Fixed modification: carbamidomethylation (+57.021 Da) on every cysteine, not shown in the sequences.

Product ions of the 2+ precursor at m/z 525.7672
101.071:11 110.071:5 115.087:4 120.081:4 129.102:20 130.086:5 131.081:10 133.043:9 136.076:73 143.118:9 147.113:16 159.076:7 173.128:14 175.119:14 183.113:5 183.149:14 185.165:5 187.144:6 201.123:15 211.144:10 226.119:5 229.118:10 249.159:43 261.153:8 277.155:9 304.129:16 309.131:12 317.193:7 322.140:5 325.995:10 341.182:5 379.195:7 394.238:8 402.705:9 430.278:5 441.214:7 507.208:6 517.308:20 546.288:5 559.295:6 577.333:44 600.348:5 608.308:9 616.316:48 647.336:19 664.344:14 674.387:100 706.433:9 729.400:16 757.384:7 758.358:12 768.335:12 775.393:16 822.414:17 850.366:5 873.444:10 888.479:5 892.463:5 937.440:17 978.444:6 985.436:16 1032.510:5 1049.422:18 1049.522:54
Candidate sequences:
* LDGTM(ox)SLAAR	highly likely, 90%
Modifications: oxidation on M5; Chemical formula: C42H75N13O16S; Bond coverage: 7 of 9; Observed mass: 1049.520 Da; Order not shown by the fragments: G3-T4
Peaks accounted for: {"y1": 175.12, "a2": 201.12, "b2": 229.12, "y3": 317.19, "y8-18(2+)": 402.71, "y4": 430.28, "y5": 517.31, "y6-64": 600.35, "y6": 664.34, "y8": 822.41, "y9-64": 873.44, "y9": 937.44}

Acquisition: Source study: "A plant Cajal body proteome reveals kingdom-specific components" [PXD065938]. organism=Nicotiana benthamiana. The sample: material: leaf nuclear fractions and isolated Cajal bodies; extract: fluorescence-activated sorted nuclei and particles, crosslink reversed; method: label-free, Orbitrap Exploris 480, top20 HCD; pooled peak list. Digestion protease: trypsin. Processing: isotope clusters collapsed and converted to charge 1; other peaks left as measured.